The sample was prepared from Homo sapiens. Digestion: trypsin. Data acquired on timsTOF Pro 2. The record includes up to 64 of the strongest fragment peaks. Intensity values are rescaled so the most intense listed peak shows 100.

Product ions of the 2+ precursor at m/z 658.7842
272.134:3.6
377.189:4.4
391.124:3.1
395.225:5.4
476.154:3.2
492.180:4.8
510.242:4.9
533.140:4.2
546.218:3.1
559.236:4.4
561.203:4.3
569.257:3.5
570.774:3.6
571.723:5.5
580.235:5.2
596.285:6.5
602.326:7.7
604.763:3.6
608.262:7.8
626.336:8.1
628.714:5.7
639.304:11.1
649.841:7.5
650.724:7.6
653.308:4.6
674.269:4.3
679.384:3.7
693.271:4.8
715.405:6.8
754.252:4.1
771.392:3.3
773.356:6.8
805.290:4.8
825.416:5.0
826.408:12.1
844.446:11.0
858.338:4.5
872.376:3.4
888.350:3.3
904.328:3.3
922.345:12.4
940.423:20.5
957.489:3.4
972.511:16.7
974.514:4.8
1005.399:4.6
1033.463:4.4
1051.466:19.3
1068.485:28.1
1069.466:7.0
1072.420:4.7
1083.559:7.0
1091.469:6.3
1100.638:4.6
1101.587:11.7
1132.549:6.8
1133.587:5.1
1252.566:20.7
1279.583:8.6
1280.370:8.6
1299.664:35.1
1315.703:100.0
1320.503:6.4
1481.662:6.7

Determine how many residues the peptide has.
11 amino acid residues.

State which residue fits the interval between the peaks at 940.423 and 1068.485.
The match is glutamine (Q): gap 128.062, residue mass 128.059.

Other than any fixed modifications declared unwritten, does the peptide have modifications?
Yes, specifically oxidation on M2.

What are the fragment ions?
395.23 (y3), 492.18 (b4), 561.20 (b5-18), 608.26 (y10^2+), 639.30 (y5), 904.33 (b8-18), 922.35 (b8), 940.42 (y8), 1051.47 (y9-17), 1068.49 (y9)

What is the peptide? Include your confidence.
TM[+15.9949]QDSVEDFKT
ID confidence: 99%

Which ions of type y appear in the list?
y3, y5, y8, y9 and y10.

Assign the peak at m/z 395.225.
The ion observed at m/z 395.225 is y3. It represents the last 3 residues (FKT), charge 1+.